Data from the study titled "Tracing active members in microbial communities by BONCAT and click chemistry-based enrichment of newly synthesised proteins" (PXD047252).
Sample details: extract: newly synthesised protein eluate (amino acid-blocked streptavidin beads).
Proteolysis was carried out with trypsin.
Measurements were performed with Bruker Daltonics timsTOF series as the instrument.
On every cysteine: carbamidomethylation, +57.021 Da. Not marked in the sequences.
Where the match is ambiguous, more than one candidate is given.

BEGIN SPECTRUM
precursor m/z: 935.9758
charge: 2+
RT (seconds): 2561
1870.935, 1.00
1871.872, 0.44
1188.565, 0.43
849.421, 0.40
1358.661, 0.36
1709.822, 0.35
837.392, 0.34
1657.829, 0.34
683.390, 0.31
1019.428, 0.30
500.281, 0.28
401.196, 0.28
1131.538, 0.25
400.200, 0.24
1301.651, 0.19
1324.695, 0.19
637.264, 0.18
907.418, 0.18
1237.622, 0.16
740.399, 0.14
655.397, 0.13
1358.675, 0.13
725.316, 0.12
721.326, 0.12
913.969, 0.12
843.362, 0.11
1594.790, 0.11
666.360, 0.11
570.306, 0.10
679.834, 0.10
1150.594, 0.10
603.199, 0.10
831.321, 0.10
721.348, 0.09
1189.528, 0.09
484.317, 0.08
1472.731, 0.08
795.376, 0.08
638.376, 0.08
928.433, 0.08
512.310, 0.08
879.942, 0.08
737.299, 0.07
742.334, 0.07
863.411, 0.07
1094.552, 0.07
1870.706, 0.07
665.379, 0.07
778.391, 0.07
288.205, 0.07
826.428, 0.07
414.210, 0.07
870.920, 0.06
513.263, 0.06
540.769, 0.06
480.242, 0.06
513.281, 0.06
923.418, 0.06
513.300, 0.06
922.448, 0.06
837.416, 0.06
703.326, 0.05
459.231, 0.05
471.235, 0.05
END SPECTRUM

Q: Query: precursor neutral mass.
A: 1869.937 Da, found by subtracting 1.00728 from the m/z and multiplying the difference by 2.

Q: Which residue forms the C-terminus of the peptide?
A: It is leucine or isoleucine (L/I).

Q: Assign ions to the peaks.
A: 288.205 y2 +RL; 500.281 y4 +PD; 1131.538 y9; 1188.565 y10 +G; 1301.651 y11 +L; 1358.675 y12 +G; 679.834 y12^2; 1657.829 y14 +WL; 400.200 b3 +VNW; 513.281 b4 +L; 570.306 b5 +G; 683.390 b6 +L; 740.399 b7 +G; 1094.552 b10 +PQE; 665.379 b6-H2O; 666.360 b6-NH3; 655.397 a6; 1870.935 p; 414.210 internal NWL; 471.235 internal NWLG

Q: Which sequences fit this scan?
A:
  VNWLGLGPQENYPDRL [firm, 99%]

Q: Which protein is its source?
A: Beta-galactosidase (lacZ, Q8X685, Escherichia coli), residues 896 to 911.

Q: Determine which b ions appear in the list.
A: b3, b4, b5, b6, b7 and b10.